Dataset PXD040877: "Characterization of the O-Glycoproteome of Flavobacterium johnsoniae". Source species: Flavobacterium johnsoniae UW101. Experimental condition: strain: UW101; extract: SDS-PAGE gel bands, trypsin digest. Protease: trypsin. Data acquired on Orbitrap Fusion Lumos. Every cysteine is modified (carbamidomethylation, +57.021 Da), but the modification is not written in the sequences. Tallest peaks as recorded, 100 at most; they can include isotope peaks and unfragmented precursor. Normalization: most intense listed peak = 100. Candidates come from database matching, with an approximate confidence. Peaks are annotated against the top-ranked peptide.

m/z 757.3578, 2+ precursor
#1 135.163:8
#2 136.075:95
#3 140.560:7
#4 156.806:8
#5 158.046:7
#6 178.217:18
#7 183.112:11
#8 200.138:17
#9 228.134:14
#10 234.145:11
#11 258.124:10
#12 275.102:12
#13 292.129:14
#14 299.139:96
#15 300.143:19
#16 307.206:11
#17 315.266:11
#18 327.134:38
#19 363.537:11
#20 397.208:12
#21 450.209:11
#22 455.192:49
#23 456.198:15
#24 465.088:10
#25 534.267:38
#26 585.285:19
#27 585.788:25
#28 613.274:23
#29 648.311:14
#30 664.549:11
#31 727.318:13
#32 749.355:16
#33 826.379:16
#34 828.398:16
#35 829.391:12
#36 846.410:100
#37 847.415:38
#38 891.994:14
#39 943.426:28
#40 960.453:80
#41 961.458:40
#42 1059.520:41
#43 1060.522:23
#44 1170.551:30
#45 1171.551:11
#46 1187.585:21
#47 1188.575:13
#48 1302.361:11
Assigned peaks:
ion	m/z
y7	846.410
a2	299.139
Y immonium	136.075
y8	960.453
b3	455.192
y9	1059.520
y8 iso1	961.458
y7 iso1	847.415
b2	327.134
y4	534.267
y10-NH3	1170.551
y8-NH3	943.426
y10-H2O++ iso1	585.788
y9 iso1	1060.522
internal-PTNHY	613.274
y10	1187.585
a2 iso1	300.143
y10-H2O++	585.285
internal-QV-CO	200.138
y6	749.355
y7-H2O	828.398
b3 iso1	456.198
y5	648.311
internal-QV	228.134
internal-YQ	292.129
y7-NH3	829.391
y3	397.208
y10-NH3 iso1	1171.551
y2	234.145
internal-PTNH	450.209
Putative peptide: YYQVNPTNHYSK - 99%
Mods: none
Elemental formula: C69H96N18O21
Calculated mass: 1512.6997 Da
Mass error: +0.9 ppm
Explained intensity: 83%
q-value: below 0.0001
From protein: Beta-1,3-glucanase-like protein Glycoside hydrolase family 64 (Fjoh_4176, A5FC90)
Residues: 362-373
Observed mass: 1512.701 Da